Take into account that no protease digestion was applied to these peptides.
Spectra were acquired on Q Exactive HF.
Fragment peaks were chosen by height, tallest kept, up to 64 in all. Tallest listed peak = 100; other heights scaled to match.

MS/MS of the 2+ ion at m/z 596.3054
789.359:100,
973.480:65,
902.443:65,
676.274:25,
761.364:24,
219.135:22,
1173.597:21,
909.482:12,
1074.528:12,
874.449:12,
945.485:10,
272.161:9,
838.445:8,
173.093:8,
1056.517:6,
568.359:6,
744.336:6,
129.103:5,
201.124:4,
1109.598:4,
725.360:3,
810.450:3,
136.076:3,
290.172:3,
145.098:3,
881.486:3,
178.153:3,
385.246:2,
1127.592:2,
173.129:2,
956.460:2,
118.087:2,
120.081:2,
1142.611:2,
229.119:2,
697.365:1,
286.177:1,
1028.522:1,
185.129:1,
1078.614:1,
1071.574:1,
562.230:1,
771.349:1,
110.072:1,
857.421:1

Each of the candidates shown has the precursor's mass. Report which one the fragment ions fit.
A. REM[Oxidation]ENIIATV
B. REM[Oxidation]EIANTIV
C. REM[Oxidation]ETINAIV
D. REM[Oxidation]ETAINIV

Chosen: A (REM[Oxidation]ENIIATV).

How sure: 99%
Fragment matches:
118.087 y1
145.098 int. AT-CO
173.093 int. AT
185.129 int. IA
201.124 y2-H2O
219.135 y2
272.161 y3-H2O
286.177 int. IAT
290.172 y3
385.246 y4-H2O
562.230 b4
676.274 b5
725.360 b6-CH4SO
761.364 a6
771.349 b6-H2O
789.359 b6
838.445 b7-CH4SO
874.449 a7
902.443 b7
909.482 b8-CH4SO
945.485 a8
956.460 b8-NH3
973.480 b8
1056.517 b9-H2O
1074.528 b9